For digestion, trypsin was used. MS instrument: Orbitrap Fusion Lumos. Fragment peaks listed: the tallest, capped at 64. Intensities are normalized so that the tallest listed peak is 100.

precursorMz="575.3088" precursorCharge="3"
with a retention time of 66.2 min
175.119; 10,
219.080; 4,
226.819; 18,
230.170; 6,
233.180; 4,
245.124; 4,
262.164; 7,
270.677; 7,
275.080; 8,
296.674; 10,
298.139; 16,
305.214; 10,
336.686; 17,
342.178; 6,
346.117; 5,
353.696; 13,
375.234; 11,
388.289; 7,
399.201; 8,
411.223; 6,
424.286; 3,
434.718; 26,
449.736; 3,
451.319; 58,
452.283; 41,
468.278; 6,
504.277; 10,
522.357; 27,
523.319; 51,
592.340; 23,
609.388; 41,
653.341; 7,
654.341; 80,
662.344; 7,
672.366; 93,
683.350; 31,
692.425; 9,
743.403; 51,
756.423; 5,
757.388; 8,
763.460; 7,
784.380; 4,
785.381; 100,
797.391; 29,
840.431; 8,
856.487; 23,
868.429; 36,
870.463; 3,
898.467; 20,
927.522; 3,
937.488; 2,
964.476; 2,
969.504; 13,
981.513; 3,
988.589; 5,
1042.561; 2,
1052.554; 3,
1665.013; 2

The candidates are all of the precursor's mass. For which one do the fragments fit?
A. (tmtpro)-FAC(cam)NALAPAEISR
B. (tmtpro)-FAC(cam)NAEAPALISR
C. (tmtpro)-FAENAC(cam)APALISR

(A)

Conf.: confident, 99%
Matched peaks:
  175.119 y1
  245.124 y2-NH3
  275.080 internal-C(cam)N
  298.139 internal-PAE
  305.214 whole tag
  336.686 y6²⁺
  346.117 internal-AC(cam)N
  375.234 y3
  411.223 internal-PAEI
  424.286 a1
  452.283 b1
  504.277 y4
  523.319 b2
  672.366 y6
  683.350 b3
  743.403 y7
  797.391 b4
  840.431 a5
  856.487 y8
  868.429 b5
  927.522 y9
  981.513 b6
  1052.554 b7